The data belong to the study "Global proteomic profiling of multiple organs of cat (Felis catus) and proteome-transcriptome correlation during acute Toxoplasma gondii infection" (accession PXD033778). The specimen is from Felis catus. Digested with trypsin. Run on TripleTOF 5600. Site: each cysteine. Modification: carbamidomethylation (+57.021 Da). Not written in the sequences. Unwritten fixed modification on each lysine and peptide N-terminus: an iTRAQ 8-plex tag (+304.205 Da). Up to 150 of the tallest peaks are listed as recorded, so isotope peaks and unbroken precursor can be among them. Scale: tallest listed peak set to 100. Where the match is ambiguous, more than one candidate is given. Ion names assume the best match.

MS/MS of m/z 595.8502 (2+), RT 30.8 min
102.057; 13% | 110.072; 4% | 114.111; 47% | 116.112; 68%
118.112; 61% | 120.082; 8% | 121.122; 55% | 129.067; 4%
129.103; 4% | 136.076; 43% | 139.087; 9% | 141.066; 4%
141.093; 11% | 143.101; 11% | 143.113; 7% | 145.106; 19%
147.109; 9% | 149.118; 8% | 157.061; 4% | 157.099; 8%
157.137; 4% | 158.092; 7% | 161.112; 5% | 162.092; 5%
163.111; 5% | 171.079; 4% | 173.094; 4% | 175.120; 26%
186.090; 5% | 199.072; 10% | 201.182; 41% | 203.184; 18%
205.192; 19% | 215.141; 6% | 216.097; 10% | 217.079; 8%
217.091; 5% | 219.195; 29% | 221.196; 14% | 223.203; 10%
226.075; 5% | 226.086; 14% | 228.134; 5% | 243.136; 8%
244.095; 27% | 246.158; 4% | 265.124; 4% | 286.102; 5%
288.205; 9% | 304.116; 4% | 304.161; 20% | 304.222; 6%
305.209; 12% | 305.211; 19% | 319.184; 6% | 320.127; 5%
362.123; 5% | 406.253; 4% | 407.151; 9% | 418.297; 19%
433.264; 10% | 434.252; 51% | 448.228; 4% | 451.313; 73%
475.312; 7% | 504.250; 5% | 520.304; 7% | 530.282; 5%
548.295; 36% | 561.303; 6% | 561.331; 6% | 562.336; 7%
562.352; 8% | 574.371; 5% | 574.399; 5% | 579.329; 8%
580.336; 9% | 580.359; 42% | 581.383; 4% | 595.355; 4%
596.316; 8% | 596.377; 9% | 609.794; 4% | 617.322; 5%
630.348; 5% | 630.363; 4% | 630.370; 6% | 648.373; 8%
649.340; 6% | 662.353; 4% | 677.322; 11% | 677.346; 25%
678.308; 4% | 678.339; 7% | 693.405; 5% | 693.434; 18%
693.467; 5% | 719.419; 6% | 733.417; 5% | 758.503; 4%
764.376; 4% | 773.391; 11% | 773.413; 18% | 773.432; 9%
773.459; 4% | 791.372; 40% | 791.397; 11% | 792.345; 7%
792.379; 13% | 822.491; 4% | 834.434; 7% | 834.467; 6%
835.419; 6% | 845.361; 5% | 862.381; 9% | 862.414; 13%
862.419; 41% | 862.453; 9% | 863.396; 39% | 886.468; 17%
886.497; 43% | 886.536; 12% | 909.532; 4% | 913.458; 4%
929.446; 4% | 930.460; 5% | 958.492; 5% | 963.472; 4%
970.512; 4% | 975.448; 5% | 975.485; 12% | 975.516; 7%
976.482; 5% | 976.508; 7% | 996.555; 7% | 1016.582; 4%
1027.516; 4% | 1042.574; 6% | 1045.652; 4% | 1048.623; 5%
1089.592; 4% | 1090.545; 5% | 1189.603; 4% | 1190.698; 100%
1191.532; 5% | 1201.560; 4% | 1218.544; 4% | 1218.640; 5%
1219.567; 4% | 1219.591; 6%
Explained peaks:
tag reporter	114.111
tag reporter	116.112
tag reporter	118.112
tag reporter	121.122
y1-NH3	158.092
y1	175.120
y2	304.161
tag ion	305.211
b1	418.297
b2	475.312
y4	504.250
y5	617.322
b5	758.503
y7	773.413
b7	1016.582
precursor	1190.698
Rank 1: LGVLAEER
Confidence: 90%
Mods: only the fixed ones | Chemical formula: C45[13C]7H91N14[15N]O16 | Precursor mass error: -9.6 ppm | Share of listed intensity explained: 25% | Bond coverage: 7 of 7 | Source protein: Spectrin alpha, non-erythrocytic 1 (SPTAN1, A0ABI8AFI9) | Taxon: Felis catus | Residues the ladder does not order: none